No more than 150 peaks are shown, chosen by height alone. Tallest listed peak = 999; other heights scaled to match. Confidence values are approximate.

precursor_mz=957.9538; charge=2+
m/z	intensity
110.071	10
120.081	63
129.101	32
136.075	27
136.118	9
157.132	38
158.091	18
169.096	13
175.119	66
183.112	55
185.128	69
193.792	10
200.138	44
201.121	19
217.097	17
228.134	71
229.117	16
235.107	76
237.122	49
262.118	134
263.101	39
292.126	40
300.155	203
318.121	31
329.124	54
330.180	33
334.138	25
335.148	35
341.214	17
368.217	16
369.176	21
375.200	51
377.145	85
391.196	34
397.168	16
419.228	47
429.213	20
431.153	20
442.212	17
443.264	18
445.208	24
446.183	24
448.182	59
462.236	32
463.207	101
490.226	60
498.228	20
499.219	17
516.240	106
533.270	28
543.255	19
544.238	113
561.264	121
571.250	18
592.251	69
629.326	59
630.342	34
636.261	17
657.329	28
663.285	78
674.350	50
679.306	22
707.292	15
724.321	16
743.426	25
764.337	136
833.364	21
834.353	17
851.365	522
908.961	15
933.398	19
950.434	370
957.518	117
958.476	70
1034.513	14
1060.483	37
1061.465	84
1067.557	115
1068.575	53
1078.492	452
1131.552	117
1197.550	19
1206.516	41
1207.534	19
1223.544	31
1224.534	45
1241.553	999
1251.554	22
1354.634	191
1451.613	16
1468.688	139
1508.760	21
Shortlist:
- LADFNIYQVSTAEQC[+57.0215]R (99%)
PTMs: carbamidomethylation on C15 | Molecular formula: C82H127N23O28S | Error: -0.6 ppm | Share of listed intensity explained: 76% | Cleavages seen: 14 of 15 | Observed mass: 1913.893 Da | Order not shown by the fragments: L1-A2
Identified fragments: 120.081 F immonium | 136.075 Y immonium | 157.132 a2 | 158.091 y1-17 | 175.119 y1 | 185.128 b2 | 200.138 int(NI-28) | 228.134 int(NI) | 235.107 int(DF-28) | 262.118 int(FN) | 263.101 int(DF) | 292.126 int(YQ) | 300.155 b3 | 318.121 y2-17 | 334.138 int(ADF) | 335.148 y2 | 375.200 int(FNI) | 377.145 int(DFN) | 391.196 int(NIY) | 429.213 b4-18 | 446.183 y3-17 | 448.182 int(ADFN) | 463.207 y3 | 490.226 int(DFNI) | 533.270 a5 | 543.255 b5-18 | 544.238 b5-17 | 561.264 b5 | 592.251 y4 | 657.329 b6-17 | 663.285 y5 | 674.350 b6 | 764.337 y6 | 851.365 y7 | 950.434 y8 | 1060.483 y9-18 | 1061.465 y9-17 | 1078.492 y9 | 1223.544 y10-18 | 1224.534 y10-17 | 1241.553 y10 | 1354.634 y11 | 1468.688 y12

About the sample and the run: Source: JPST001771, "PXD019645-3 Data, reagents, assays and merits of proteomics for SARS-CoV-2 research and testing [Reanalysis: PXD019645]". Protease used: trypsin. Mass spectrometer used: Orbitrap Fusion Lumos.